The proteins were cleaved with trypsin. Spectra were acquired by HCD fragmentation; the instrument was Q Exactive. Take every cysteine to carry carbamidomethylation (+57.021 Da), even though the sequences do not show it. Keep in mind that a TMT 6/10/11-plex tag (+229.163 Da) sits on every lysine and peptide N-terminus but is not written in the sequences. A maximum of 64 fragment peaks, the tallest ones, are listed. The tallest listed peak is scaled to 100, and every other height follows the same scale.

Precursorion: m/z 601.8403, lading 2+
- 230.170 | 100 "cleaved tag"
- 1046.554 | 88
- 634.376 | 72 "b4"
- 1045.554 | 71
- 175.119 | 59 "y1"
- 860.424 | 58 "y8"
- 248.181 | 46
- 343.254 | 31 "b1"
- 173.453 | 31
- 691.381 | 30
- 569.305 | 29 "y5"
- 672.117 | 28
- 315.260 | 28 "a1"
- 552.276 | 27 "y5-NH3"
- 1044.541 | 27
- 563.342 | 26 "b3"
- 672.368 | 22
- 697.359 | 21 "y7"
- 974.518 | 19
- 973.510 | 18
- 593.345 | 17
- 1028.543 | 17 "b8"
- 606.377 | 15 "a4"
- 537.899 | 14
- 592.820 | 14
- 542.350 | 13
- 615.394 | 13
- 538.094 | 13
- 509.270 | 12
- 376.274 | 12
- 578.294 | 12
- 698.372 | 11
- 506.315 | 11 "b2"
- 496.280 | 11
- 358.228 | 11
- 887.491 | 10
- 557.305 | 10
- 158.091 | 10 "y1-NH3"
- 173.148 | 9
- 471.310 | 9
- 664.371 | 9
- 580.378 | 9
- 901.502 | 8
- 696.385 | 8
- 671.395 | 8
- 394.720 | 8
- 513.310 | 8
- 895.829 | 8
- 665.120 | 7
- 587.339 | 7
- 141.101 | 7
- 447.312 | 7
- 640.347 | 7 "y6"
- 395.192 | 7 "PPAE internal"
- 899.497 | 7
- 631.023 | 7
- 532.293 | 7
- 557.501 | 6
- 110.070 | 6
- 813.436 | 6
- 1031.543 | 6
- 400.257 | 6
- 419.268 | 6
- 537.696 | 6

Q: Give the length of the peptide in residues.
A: Residues: 9.

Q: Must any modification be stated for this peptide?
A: None to report.

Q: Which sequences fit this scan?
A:
#1 IYGAPPAER (prob. 98%)

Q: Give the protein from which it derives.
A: Photosynthetic NDH subunit of subcomplex B 2, chloroplastic (PNSB2, Q94AQ8), residues 258 to 266 (not unique: other genes encoding it, 2).

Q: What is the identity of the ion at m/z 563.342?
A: The ion observed at m/z 563.342 is b3. It represents the first 3 residues (IYG), charge 1+.

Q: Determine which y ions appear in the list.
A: y1, y5, y6, y7 and y8.